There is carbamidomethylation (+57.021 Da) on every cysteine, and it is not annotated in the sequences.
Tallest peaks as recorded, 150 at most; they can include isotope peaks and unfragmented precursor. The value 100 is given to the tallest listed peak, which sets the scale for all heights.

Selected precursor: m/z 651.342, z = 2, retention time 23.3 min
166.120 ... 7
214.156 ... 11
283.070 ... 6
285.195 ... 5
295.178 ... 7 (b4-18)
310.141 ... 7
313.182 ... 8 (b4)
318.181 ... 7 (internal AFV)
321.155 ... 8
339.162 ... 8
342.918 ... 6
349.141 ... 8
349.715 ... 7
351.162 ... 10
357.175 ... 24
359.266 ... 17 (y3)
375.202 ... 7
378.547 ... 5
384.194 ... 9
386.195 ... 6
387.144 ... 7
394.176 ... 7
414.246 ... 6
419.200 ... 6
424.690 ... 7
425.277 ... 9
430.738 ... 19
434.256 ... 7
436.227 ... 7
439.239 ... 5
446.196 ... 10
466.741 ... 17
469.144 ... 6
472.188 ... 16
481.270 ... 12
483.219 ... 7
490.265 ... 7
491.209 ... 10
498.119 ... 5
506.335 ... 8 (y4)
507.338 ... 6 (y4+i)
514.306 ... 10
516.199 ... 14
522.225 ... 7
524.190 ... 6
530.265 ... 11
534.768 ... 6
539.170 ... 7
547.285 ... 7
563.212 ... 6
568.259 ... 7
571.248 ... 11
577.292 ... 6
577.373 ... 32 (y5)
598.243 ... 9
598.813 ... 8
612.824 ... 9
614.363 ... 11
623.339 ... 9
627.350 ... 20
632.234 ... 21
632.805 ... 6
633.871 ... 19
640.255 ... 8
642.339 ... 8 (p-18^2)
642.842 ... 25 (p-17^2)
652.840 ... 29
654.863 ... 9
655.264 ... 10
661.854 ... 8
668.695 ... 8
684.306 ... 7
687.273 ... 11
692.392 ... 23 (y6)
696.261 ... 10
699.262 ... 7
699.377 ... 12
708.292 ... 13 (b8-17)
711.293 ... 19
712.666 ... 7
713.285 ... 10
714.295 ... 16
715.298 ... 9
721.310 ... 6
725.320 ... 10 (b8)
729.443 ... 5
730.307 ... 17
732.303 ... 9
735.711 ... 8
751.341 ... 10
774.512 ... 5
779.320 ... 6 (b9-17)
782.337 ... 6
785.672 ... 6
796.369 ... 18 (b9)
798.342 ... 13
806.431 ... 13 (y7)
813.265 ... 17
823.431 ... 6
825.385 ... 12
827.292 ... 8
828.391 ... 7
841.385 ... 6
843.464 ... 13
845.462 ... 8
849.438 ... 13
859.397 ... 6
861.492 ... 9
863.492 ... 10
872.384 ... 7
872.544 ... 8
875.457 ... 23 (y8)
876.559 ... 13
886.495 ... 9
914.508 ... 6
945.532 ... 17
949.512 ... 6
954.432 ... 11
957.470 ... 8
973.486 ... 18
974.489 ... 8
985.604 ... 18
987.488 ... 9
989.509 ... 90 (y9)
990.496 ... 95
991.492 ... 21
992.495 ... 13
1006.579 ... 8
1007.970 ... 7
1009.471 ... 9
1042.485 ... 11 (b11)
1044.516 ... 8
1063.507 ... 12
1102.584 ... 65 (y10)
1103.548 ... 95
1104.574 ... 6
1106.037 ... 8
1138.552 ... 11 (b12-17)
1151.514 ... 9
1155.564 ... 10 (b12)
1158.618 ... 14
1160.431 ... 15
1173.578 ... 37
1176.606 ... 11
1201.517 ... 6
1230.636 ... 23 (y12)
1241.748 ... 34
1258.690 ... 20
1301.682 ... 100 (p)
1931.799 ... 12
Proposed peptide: AGALNS[Dehydrated]NDAFVLK
Confidence: high
Modified residues: dehydration on S6
Elemental formula: C58H92N16O18
Explained intensity: 27%
Bond coverage: 11 of 12

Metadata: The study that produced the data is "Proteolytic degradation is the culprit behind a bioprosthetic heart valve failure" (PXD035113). The specimen is from Homo sapiens. The study asks which factors drive structural valve deterioration of bioprosthetic heart valves fixed with ethylene glycol diglycidyl ether (EGDE) instead of glutaraldehyde. Proteomes of EGDE-treated bioprosthetic valves explanted because of structural valve deterioration were compared with native aortic valves excised for calcific aortic valve disease. Enzyme used for proteolysis: trypsin. MS/MS acquired on maXis.